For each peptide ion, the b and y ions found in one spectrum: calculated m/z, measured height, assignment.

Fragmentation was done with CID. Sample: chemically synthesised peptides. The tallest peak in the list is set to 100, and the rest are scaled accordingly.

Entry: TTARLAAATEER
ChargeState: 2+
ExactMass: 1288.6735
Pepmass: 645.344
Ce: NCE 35
mz: [203.103, 304.162, 430.241, 430.727, 433.204, 493.767, 508.778, 534.252, 543.325, 544.296, 558.288, 594.820, 605.289, 614.362, 676.326, 685.399, 747.363, 756.436, 857.484, 860.447, 986.527, 1087.585, 1115.569]
RelativeIntensity: [2, 58, 10, 4, 2, 1, 6, 8, 8, 11, 7, 3, 22, 70, 20, 9, 31, 13, 13, 31, 100, 7, 31]
annotation: ["b(2)", "y(2)", "b(4)", "y(8)++", "y(3)", "b(10)++", "y(9)++", "y(4)", "b(5)", "y(10)++", "b(11)++", "y(11)++", "y(5)", "b(6)", "y(6)", "b(7)", "y(7)", "b(8)", "b(9)", "y(8)", "b(10)", "y(10)", "b(11)"]

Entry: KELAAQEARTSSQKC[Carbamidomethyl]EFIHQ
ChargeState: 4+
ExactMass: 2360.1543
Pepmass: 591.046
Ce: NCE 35
mz: [284.135, 417.184, 467.576, 481.232, 499.275, 513.303, 531.260, 544.288, 545.261, 549.799, 563.618, 574.274, 606.632, 616.960, 636.831, 640.639, 641.362, 655.655, 664.318, 673.330, 682.817, 693.349, 700.860, 702.013, 739.036, 745.027, 760.867, 764.908, 770.404, 796.386, 833.361, 860.907, 924.937, 960.455, 961.456, 995.974]
RelativeIntensity: [2, 3, 2, 4, 1, 2, 11, 3, 3, 2, 4, 5, 2, 2, 2, 3, 2, 2, 15, 4, 1, 5, 11, 29, 100, 45, 1, 6, 3, 1, 5, 2, 1, 2, 2, 3]
annotation: ["y(2)", "y(6)++", "b(13)+++", "y(7)++", "b(9)++", "b(5)", "y(13)+++", "y(4)", "y(8)++", "b(10)++", "b(15)+++", "y(14)+++", "b(16)+++", "y(15)+++", "b(12)++", "y(16)+++", "b(6)", "b(17)+++", "y(17)+++", "y(5)", "y(11)++", "b(18)+++", "b(13)++", "y(18)+++", "b(19)+++", "y(19)+++", "y(12)++", "b(14)++", "b(7)", "y(13)++", "y(6)", "y(14)++", "y(15)++", "y(16)++", "y(7)", "y(17)++"]

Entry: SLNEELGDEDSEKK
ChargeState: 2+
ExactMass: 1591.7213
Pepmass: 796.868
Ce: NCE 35
mz: [275.208, 315.166, 404.250, 444.209, 454.204, 491.282, 510.746, 573.251, 575.267, 606.309, 639.788, 686.336, 696.810, 723.815, 735.352, 743.357, 753.352, 850.379, 858.384, 907.400, 987.427, 1020.484, 1102.453, 1149.527, 1189.485, 1278.570, 1318.528, 1392.613, 1446.623]
RelativeIntensity: [6, 3, 1, 5, 1, 17, 4, 9, 2, 13, 23, 8, 72, 2, 44, 5, 8, 18, 12, 100, 5, 60, 8, 31, 2, 13, 7, 10, 3]
annotation: ["y(2)", "b(3)", "y(3)", "b(4)", "y(8)++", "y(4)", "y(9)++", "b(5)", "y(10)++", "y(5)", "y(11)++", "b(6)", "y(12)++", "b(13)++", "y(6)", "b(7)", "y(13)++", "y(7)", "b(8)", "y(8)", "b(9)", "y(9)", "b(10)", "y(10)", "b(11)", "y(11)", "b(12)", "y(12)", "b(13)"]

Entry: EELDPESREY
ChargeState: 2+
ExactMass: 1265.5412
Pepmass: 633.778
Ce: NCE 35
mz: [182.081, 259.092, 311.124, 372.177, 390.680, 448.193, 467.225, 478.720, 487.203, 504.735, 543.241, 554.257, 683.299, 713.299, 780.352, 895.379, 956.432, 1008.463, 1085.475]
RelativeIntensity: [1, 6, 2, 3, 36, 6, 5, 1, 10, 7, 11, 16, 3, 2, 100, 23, 2, 11, 2]
annotation: ["y(1)", "b(2)", "y(2)", "b(3)", "y(6)++", "y(7)++", "y(3)", "b(8)++", "b(4)", "y(8)++", "b(9)++", "y(4)", "y(5)", "b(6)", "y(6)", "y(7)", "b(8)", "y(8)", "b(9)"]

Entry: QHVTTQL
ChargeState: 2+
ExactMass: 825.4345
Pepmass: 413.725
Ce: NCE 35
mz: [132.102, 260.160, 266.125, 284.148, 348.177, 361.208, 365.193, 462.256, 466.241, 561.324, 567.289, 695.347, 698.383]
RelativeIntensity: [26, 12, 5, 6, 67, 10, 12, 6, 14, 4, 19, 100, 3]
annotation: ["y(1)", "y(2)", "b(2)", "b(5)++", "b(6)++", "y(3)", "b(3)", "y(4)", "b(4)", "y(5)", "b(5)", "b(6)", "y(6)"]

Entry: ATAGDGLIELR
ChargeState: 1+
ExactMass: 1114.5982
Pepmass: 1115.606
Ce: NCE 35
mz: [586.283, 700.435, 815.462, 872.484, 943.521]
RelativeIntensity: [1, 100, 1, 2, 2]
annotation: ["b(7)", "y(6)", "y(7)", "y(8)", "y(9)"]

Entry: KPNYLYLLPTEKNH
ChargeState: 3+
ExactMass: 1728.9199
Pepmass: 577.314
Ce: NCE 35
mz: [199.611, 270.120, 363.182, 390.208, 398.215, 419.725, 446.750, 476.267, 503.261, 527.257, 551.818, 614.340, 616.345, 628.305, 666.864, 695.872, 725.358, 730.911, 752.893, 779.409, 787.932, 801.420, 838.442, 892.493, 1005.577]
RelativeIntensity: [1, 1, 47, 3, 3, 9, 10, 2, 6, 4, 1, 1, 4, 10, 1, 1, 100, 2, 2, 22, 10, 23, 6, 47, 31]
annotation: ["y(3)++", "y(2)", "y(6)++", "b(6)++", "y(3)", "y(7)++", "b(7)++", "y(8)++", "b(4)", "y(4)", "b(9)++", "y(10)++", "b(5)", "y(5)", "b(11)++", "y(11)++", "y(6)", "b(12)++", "y(12)++", "b(6)", "b(13)++", "y(13)++", "y(7)", "b(7)", "b(8)"]

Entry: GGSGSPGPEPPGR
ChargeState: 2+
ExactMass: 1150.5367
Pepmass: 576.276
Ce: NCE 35
mz: [232.140, 259.104, 326.674, 329.193, 346.136, 355.185, 403.711, 426.246, 443.188, 447.227, 475.738, 500.210, 519.254, 547.765, 555.289, 652.341, 709.363, 726.305, 806.416, 823.358, 893.448, 920.411, 950.469]
RelativeIntensity: [3, 2, 6, 6, 15, 1, 83, 61, 3, 9, 6, 6, 6, 2, 7, 13, 14, 33, 100, 3, 2, 3, 1]
annotation: ["y(2)", "b(4)", "y(6)++", "y(3)", "b(5)", "y(7)++", "y(8)++", "y(4)", "b(6)", "y(9)++", "y(10)++", "b(7)", "y(11)++", "y(12)++", "y(5)", "y(6)", "y(7)", "b(9)", "y(8)", "b(10)", "y(9)", "b(11)", "y(10)"]

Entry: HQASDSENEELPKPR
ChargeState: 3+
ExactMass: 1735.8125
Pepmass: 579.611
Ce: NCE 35
mz: [249.163, 266.125, 272.172, 305.705, 337.162, 370.227, 400.267, 424.194, 434.748, 491.769, 497.319, 499.694, 539.221, 556.291, 564.215, 599.807, 610.404, 626.253, 657.320, 700.836, 736.355, 739.446, 755.295, 781.858, 800.384, 868.489, 869.338, 982.532, 998.381, 1127.424, 1240.508]
RelativeIntensity: [14, 10, 10, 6, 2, 7, 3, 1, 2, 12, 68, 13, 10, 3, 6, 19, 13, 3, 4, 16, 100, 12, 13, 2, 23, 4, 9, 2, 6, 13, 4]
annotation: ["y(4)++", "b(2)", "y(2)", "y(5)++", "b(3)", "y(6)++", "y(3)", "b(4)", "y(7)++", "y(8)++", "y(4)", "b(9)++", "b(5)", "y(9)++", "b(10)++", "y(10)++", "y(5)", "b(6)", "y(11)++", "y(12)++", "y(13)++", "y(6)", "b(7)", "b(14)++", "y(14)++", "y(7)", "b(8)", "y(8)", "b(9)", "b(10)", "b(11)"]

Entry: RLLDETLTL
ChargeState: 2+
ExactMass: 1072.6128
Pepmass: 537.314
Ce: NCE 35
mz: [233.150, 346.234, 383.277, 421.243, 447.281, 471.766, 498.303, 627.346, 728.394, 841.478, 942.525]
RelativeIntensity: [32, 2, 2, 6, 2, 100, 2, 4, 6, 66, 18]
annotation: ["y(2)", "y(3)", "b(3)", "b(7)++", "y(4)", "b(8)++", "b(4)", "b(5)", "b(6)", "b(7)", "b(8)"]

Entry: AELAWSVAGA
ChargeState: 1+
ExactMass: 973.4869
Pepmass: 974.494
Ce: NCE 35
mz: [314.171, 385.208, 404.214, 571.287, 590.293, 658.320, 661.330, 757.388, 774.414, 828.425, 885.446, 903.457]
RelativeIntensity: [1, 5, 5, 22, 12, 19, 8, 70, 7, 100, 42, 7]
annotation: ["b(3)", "b(4)", "y(5)", "b(5)", "y(6)", "b(6)", "y(7)", "b(7)", "y(8)", "b(8)", "b(9)", "y(9)"]